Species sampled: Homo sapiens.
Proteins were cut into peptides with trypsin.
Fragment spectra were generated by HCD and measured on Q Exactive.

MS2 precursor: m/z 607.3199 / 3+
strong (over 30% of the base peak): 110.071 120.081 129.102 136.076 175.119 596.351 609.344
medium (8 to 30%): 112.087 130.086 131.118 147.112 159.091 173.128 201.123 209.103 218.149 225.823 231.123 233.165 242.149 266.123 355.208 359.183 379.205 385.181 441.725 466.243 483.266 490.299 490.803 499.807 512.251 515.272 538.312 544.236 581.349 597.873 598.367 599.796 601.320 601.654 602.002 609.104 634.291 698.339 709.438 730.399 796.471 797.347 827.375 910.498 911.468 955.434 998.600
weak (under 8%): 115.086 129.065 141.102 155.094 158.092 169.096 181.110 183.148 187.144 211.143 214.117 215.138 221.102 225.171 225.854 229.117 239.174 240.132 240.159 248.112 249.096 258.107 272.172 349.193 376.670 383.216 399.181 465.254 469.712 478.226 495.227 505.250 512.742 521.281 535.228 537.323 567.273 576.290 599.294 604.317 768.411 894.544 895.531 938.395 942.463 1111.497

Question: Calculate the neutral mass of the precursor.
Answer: 1818.938 Da [(m/z − 1.00728) × 3].

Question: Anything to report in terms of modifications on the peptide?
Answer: Yes, namely cyclisation to pyroglutamate on the N-terminus.

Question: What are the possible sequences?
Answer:
1. [-17.0265]-QKHQEYLNSILQHAK: almost certain, 99%

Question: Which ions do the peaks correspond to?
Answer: 110.071 (H immonium); 129.102 (y1-H2O); 130.086 (y1-NH3); 136.076 (Y immonium); 147.112 (y1); 201.123 (y2-NH3); 218.149 (y2); 240.132 (b2); 349.193 (a3); 355.208 (y3); 359.183 (b3-H2O); 379.205 (internal LQH); 399.181 (b6++); 465.254 (y4-H2O); 466.243 (y4-NH3); 478.226 (internal YLNS); 483.266 (y4); 505.250 (b4); 512.742 (b8++); 596.351 (y5); 601.320 (precursor-H2O+++); 601.654 (precursor-NH3+++); 634.291 (b5); 709.438 (y6); 796.471 (y7); 797.347 (b6); 910.498 (y8); 1111.497 (b9)